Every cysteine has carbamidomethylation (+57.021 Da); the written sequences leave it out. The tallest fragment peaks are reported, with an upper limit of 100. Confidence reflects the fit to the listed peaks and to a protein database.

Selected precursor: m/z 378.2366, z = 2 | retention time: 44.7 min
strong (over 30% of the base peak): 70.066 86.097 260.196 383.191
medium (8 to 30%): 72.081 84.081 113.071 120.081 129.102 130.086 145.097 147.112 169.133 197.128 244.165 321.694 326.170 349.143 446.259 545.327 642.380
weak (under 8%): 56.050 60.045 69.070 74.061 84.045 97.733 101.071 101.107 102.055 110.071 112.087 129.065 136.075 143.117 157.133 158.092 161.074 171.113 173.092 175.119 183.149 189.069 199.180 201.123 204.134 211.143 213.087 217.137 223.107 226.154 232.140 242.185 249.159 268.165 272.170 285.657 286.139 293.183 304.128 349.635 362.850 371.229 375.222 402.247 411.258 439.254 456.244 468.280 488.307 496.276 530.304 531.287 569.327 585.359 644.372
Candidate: IPVADIK
Assignment confidence: likely, 70%
Not ruled out: LPVADIK, long shot, 30%
Labelled peaks under the best match:
* 147.112 = y1+
* 260.196 = y2+
* 375.222 = y3+
* 446.259 = y4+
* 545.327 = y5+
* 642.380 = y6+
* 321.694 = y6++
* 211.143 = b2+
* 496.276 = b5+
* 129.102 = y1-H2O+
* 130.086 = y1-NH3+
* 242.185 = y2-H2O+
* 183.149 = a2+
* 468.280 = a5+
* 143.117 = int. VA-CO
* 169.133 = int. PV-CO
* 171.113 = int. VA
* 197.128 = int. PV
* 268.165 = int. PVA
* 286.139 = int. VAD
* 383.191 = int. PVAD
* 70.066 = immonium P
* 72.081 = immonium V
* 84.081 = immonium K-NH3
* 86.097 = immonium L/I
* 101.107 = immonium K

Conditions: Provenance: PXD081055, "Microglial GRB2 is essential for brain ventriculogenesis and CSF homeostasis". Sample: Mus musculus. Proteolysis was carried out with trypsin. Instrument = Q Exactive Plus; fragmentation = HCD.